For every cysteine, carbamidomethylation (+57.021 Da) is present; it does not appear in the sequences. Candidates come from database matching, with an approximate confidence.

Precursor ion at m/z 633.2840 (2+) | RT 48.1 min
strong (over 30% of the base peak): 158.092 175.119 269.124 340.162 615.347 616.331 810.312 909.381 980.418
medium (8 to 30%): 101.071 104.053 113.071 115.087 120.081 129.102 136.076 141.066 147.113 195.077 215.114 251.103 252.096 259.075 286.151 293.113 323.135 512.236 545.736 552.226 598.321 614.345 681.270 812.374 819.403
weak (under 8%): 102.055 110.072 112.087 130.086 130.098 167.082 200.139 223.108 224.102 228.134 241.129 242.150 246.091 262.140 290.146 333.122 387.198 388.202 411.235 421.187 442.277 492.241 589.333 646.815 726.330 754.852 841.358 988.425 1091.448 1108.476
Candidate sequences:
1) R(+0.98)QAVEEMMDR	fairly high, 95%
Chemical formula: C49H84N16O19S2
Precursor mass error: -0.4 ppm
From protein: Shootin-1 (SHTN1, A0MZ66)
Protein positions: 407-416
Taxon: Homo sapiens
Residues whose order the peaks leave open: none
Annotation: 101.071 (Imm-Q); 102.055 (Imm-E); 104.053 (Imm-M); 112.087 (Imm-R-NH3); 130.098 (a1); 158.092 (y1-NH3); 175.119 (y1); 269.124 (b2-NH3); 286.151 (b2); 290.146 (y2); 340.162 (b3-NH3); 421.187 (y3); 545.736 (y9-H2O^2); 552.226 (y4); 681.270 (y5); 810.312 (y6); 909.381 (y7); 980.418 (y8); 1091.448 (b9); 1108.476 (y9)

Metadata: The sample under study is from Homo sapiens. Sample conditions: material: saliva; clinical group: healthy; fraction: 6. Peptides were produced with trypsin as the protease. Fragmented by HCD.